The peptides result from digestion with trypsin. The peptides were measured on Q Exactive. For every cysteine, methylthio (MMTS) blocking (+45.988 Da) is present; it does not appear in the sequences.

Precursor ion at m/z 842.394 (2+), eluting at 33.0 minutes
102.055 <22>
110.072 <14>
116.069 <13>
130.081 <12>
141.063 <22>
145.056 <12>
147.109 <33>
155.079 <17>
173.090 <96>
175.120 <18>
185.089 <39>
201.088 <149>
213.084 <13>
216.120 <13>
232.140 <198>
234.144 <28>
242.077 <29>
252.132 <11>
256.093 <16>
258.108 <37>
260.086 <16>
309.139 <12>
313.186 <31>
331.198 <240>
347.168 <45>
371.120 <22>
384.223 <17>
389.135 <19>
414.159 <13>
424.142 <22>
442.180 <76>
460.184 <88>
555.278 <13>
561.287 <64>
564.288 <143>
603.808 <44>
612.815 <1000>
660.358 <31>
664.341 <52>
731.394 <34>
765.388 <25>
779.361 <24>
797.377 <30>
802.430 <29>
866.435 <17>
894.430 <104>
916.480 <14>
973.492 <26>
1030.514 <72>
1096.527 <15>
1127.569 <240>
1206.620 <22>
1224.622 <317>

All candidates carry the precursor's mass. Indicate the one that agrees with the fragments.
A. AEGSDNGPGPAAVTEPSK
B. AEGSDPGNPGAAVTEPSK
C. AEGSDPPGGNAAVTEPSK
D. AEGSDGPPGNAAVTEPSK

C.

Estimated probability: 99%
Ion assignments:
mz,ion
102.055,imm E
173.090,a(2)
201.088,b(2)
234.144,y(2)
242.077,int GSD-H2O
252.132,int PPG
258.108,b(3)
260.086,int GSD
313.186,y(3)-H2O
331.198,y(3)
555.278,y(12)-H2O^2
561.287,y(5)
564.288,y(12)^2
603.808,y(13)-H2O^2
612.815,y(13)^2
660.358,y(6)
731.394,y(7)
802.430,y(8)
916.480,y(9)
973.492,y(10)
1030.514,y(11)
1127.569,y(12)
1206.620,y(13)-H2O
1224.622,y(13)